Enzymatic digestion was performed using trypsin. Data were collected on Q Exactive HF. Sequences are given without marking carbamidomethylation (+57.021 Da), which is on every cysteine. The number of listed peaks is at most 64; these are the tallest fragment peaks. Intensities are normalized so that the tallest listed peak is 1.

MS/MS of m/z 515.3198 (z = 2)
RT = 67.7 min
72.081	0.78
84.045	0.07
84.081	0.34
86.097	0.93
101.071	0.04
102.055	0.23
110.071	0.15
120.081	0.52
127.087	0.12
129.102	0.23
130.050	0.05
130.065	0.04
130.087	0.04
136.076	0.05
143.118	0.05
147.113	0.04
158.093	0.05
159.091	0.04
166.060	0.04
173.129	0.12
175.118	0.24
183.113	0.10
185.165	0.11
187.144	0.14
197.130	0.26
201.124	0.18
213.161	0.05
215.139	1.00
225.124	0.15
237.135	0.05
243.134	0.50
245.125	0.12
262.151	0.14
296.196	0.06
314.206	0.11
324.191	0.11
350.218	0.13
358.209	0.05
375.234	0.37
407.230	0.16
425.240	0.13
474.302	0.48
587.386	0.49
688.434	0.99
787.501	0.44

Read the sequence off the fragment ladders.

The precursor m/z of 515.3198 at charge 2+ translates to a neutral mass of 1028.625 Da.

Here is the y series, read from the C-terminus and starting from water plus a proton (19.018):
y1 175.118: +156.100 = R
y2 262.151: +87.033 = S
y3 375.234: +113.083 = L/I
y4 474.302: +99.068 = V
y5 587.386: +113.084 = L/I
y6 688.434: +101.048 = T
y7 787.501: +99.067 = V
Final y -> MH+: 242.13 = a gap, perhaps E + L/I, or K + N

Result: <242.13>VTLVLSR, incomplete where a mass is shown. I and L are not distinguished.

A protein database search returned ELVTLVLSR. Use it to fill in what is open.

242.13: EL, 242.127 by calculation
Its calculated mass is 1028.623 Da, and the precursor gives 1028.625.

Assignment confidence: confident, 99%
Labelled peaks: 215.139 -> a2, 688.434 -> y6, 86.097 -> immonium L/I, 72.081 -> immonium V, 243.134 -> b2, 587.386 -> y5, 474.302 -> y4, 787.501 -> y7, 375.234 -> y3, 175.118 -> y1, 102.055 -> a1, 201.124 -> internal VT, 225.124 -> b2-H2O, 262.151 -> y2, 425.240 -> b4-H2O, 245.125 -> y2-NH3, 173.129 -> internal VT-CO, 185.165 -> internal LV-CO, 324.191 -> b3-H2O, 314.206 -> a3, 183.113 -> internal VT-H2O, 84.045 -> immonium E-H2O, 158.093 -> y1-NH3, 213.161 -> internal LV, 358.209 -> y3-NH3